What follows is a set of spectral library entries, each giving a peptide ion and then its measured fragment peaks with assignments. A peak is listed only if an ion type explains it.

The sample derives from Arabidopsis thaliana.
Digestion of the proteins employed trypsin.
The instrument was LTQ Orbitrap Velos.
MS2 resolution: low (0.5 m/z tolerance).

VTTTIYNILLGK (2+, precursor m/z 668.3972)
317.36 11 y3+
430.33 5 y4+
488.44 5 a5+
498.33 23 b5-H2O+
516.46 19 b5+
543.47 8 y5+
568.65 22 y10++
659.65 37 parent-H2O++
793.60 3 b7+
820.66 100 y7+
906.67 18 b8+
933.58 14 y8+
1001.65 8 b9-H2O+
1019.72 13 b9+
1034.77 17 y9+
1114.71 15 b10-H2O+
1135.77 37 y10+
Probability correct: 99%

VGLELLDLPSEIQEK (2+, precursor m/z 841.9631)
386.32 10 y3-H2O+
484.39 7 a5+
517.34 5 y4+
625.51 10 b6+
722.54 9 b7-H2O+
740.68 25 b7+
830.66 100 y7+
833.12 36 parent-H2O++
853.65 13 b8+
943.76 29 y8+
1040.73 5 y9-H2O+
1058.67 41 y9+
1171.80 18 y10+
1284.90 21 y11+
1396.05 6 y12-H2O+
1537.06 16 b14+
Probability correct: 99%